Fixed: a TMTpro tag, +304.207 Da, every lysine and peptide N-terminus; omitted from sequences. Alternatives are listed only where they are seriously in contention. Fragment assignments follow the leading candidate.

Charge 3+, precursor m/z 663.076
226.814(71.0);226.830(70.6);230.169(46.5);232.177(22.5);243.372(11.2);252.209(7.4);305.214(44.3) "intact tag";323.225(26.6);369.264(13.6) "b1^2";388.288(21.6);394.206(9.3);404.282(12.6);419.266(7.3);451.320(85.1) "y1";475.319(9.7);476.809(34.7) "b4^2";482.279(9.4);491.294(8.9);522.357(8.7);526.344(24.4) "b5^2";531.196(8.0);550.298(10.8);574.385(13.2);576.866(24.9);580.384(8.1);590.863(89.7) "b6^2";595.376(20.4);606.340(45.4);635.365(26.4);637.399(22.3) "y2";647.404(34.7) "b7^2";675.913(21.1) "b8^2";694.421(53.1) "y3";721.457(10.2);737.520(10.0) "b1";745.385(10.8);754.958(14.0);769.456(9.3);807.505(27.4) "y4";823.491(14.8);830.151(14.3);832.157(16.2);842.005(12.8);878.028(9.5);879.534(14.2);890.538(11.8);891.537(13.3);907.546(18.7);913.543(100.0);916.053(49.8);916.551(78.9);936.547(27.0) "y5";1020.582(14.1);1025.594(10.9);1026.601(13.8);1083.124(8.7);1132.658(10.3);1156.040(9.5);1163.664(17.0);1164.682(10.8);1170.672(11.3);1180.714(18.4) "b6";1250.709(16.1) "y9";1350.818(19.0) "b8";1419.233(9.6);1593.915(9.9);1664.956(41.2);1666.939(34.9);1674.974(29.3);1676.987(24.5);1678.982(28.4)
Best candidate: KAGSVELGWK, probability 0.99
Calculated monoisotopic mass: 1986.2084 Da; Cleavages seen: 7 of 9; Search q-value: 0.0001; Organism: Bdellovibrio bacteriovorus; Precursor neutral mass: 1986.206 Da; Order not shown by the fragments: A2-S4

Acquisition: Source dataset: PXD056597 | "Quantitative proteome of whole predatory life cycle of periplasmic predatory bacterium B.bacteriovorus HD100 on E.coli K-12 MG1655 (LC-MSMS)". This sample is of Bdellovibrio bacteriovorus HD100 origin. Sample details: strain: HD100 and K-12 MG1655; material: cell pellet; genotype: wild type; medium: Ca/HEPES buffer. Proteins were proteolysed with trypsin. The mass spectrometer used for acquisition was Orbitrap Fusion Lumos.